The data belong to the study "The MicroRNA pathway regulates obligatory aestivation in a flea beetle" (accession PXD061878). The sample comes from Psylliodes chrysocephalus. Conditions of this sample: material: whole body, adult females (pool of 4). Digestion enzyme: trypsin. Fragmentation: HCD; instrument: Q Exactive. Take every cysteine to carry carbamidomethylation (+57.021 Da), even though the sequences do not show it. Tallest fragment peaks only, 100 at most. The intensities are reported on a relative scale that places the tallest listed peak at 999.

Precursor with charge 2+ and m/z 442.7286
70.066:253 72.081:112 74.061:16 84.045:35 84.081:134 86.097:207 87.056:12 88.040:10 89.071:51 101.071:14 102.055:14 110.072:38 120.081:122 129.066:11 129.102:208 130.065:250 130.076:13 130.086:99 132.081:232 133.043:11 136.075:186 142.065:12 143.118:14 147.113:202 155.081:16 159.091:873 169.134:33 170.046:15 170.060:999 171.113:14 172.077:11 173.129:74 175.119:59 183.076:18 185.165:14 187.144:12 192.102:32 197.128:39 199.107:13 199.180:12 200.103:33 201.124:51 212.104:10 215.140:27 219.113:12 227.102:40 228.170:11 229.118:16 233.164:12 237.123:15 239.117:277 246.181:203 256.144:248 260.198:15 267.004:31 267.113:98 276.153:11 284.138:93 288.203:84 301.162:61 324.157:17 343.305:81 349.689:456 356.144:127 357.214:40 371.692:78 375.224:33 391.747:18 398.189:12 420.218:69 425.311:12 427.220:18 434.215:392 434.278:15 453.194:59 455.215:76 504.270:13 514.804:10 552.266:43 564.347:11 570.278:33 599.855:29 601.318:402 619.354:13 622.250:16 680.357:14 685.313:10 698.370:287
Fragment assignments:
- 70.066: imm. P
- 72.081: imm. V
- 84.045: imm. E-H2O
- 84.081: imm. K-NH3
- 102.055: imm. E
- 129.102: y1-H2O
- 130.086: y1-NH3
- 147.113: y1
- 159.091: imm. W
- 199.107: internal PE-CO
- 201.124: internal EV-CO
- 227.102: internal PE
- 228.170: y2-H2O
- 229.118: internal EV
- 246.181: y2
- 256.144: a2
- 284.138: b2
- 301.162: y5(2+)
- 324.157: internal PPE
- 349.689: y6(2+)
- 356.144: internal PEE
- 357.214: y3-H2O
- 375.224: y3
- 434.215: precursor-NH3(2+)
- 453.194: internal PPEE
- 455.215: internal PEEV
- 504.270: y4
- 552.266: internal PPEEV
- 601.318: y5
- 680.357: y6-H2O
- 698.370: y6
Putative peptide: WPPEEVK
Match confidence: high
Formula: C42H61N9O12
Error: -1.5 ppm
Explained intensity: 56%
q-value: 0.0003
Protein: Zasp-like motif domain-containing protein (PSYICH_LOCUS12608, A0A9P0GDG0)
Residues: 563-569
Protein's organism: Psylliodes chrysocephalus